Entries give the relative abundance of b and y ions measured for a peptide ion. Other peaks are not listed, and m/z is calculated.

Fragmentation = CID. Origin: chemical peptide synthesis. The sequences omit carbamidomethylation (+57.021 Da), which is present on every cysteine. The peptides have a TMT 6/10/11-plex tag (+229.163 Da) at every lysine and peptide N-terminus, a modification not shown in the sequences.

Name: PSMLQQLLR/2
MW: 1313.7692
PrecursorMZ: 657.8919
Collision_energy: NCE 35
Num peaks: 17
288.203 5 y2+
327.223 1 b1+
329.206 11 y5++
401.287 5 y3+
414.255 29 b2+
451.268 75 y7++
494.784 2 y8++
529.346 11 y4+
545.295 100 b3+
658.380 1 b4+
770.488 31 y6+
786.438 48 b5+
901.529 23 y7+
914.497 73 b6+
988.561 23 y8+
1027.581 55 b7+
1140.665 48 b8+

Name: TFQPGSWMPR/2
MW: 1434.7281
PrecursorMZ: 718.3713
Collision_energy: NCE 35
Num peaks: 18
272.172 9 y2+
331.218 16 b1+
403.212 6 y3+
478.286 19 b2+
553.266 1 y9++
589.292 10 y4+
606.345 74 b3+
676.324 6 y5+
703.398 9 b4+
733.345 11 y6+
760.419 9 b5+
830.398 100 y7+
847.451 20 b6+
958.456 19 y8+
1033.530 19 b7+
1105.525 40 y9+
1164.571 33 b8+
1261.624 7 b9+

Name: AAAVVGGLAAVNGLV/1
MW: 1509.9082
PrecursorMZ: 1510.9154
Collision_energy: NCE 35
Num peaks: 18
443.282 16 b3+
542.350 43 b4+
572.340 1 y6+
641.418 42 b5+
698.440 18 b6+
755.461 48 b7+
756.461 3 y8+
813.483 1 y9+
868.545 67 b8+
939.582 98 b9+
969.573 3 y11+
1010.620 100 b10+
1109.688 88 b11+
1139.678 2 y13+
1210.715 1 y14+
1223.731 45 b12+
1280.752 36 b13+
1393.836 70 b14+

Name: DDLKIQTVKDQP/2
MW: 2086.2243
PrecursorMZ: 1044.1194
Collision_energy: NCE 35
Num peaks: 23
345.197 6 b1+
458.769 1 y6++
460.224 3 b2+
573.308 2 b3+
586.358 1 b6++
686.416 2 b8++
716.414 4 y4+
757.969 5 y9++
814.511 16 y10++
815.482 3 y5+
865.045 9 b9++
872.024 20 y11++
916.530 4 y6+
922.558 100 b10++
930.566 10 b4+
986.588 46 b11++
1157.673 3 y8+
1171.709 3 b6+
1272.756 1 b7+
1371.825 3 b8+
1514.931 1 y9+
1628.015 2 y10+
1743.042 1 y11+

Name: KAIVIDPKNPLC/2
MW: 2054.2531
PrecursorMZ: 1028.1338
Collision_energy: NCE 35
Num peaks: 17
587.428 8 b1+
658.465 7 b2+
771.549 9 b3+
777.023 4 b8++
834.045 13 b9++
860.486 2 y5+
870.618 10 b4+
882.571 4 b10++
939.113 19 b11++
957.539 89 y6+
983.702 9 b5+
1072.566 4 y7+
1098.729 100 b6+
1185.650 3 y8+
1284.718 4 y9+
1397.802 2 y10+
1468.839 3 y11+

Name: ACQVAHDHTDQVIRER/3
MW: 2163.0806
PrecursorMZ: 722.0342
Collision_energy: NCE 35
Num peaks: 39
230.635 3 y3++
301.207 2 b1+
304.162 2 y2+
400.741 34 y6++
448.734 2 b6++
458.254 3 y7++
460.263 2 y3+
461.238 2 b2+
506.248 3 b7++
508.778 2 y8++
573.347 4 y4+
574.777 7 b8++
577.307 100 y9++
589.297 5 b3+
625.301 4 b9++
634.821 10 y10++
672.415 12 y5+
682.814 30 b10++
688.365 15 b4+
703.350 13 y11++
738.869 2 y12++
746.844 6 b11++
759.402 11 b5+
788.403 3 y13++
796.378 4 b12++
800.474 10 y6+
852.432 2 y14++
852.920 3 b13++
896.461 5 b6+
915.501 2 y7+
930.970 4 b14++
932.448 5 y15++
995.492 39 b15++
1011.488 45 b7+
1016.548 2 y8+
1153.607 1 y9+
1249.594 1 b9+
1268.634 2 y10+
1364.621 14 b10+

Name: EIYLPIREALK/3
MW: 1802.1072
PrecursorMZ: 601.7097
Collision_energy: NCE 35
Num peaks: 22
359.213 26 b1+
376.276 40 y1+
423.274 7 y5++
472.297 19 b2+
479.816 2 y6++
489.360 28 y2+
528.342 16 y7++
557.845 33 b7++
560.397 35 y3+
584.884 9 y8++
622.366 15 b8++
635.360 47 b3+
657.885 11 b9++
666.416 40 y9++
689.440 41 y4+
714.427 11 b10++
722.958 100 y10++
748.444 85 b4+
845.541 4 y5+
958.625 10 y6+
1055.677 5 y7+
1427.846 1 b10+

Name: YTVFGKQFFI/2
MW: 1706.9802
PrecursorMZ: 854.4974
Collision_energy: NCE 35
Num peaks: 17
393.234 22 b1+
494.281 24 b2+
554.297 2 y4+
577.852 17 b6++
593.350 32 b3+
641.882 85 b7++
715.416 88 b8++
740.418 29 b4+
788.950 100 b9++
797.440 61 b5+
911.555 8 y5+
968.577 40 y6+
1115.645 51 y7+
1154.697 6 b6+
1214.714 18 y8+
1282.756 2 b7+
1315.761 34 y9+

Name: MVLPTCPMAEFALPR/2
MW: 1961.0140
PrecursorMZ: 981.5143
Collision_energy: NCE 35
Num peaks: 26
361.211 34 b1+
385.256 1 y3+
456.293 1 y4+
460.279 55 b2+
573.363 60 b3+
603.361 12 y5+
670.416 2 b4+
695.336 2 y12++
732.404 2 y6+
751.878 2 y13++
771.464 5 b5+
803.441 3 y7+
931.494 12 b6+
934.482 1 y8+
1031.534 18 y9+
1159.588 2 b8+
1191.565 5 y10+
1230.625 2 b9+
1292.613 4 y11+
1359.667 7 b10+
1389.665 100 y12+
1502.749 23 y13+
1506.736 2 b11+
1577.773 3 b12+
1601.818 10 y14+
1690.857 3 b13+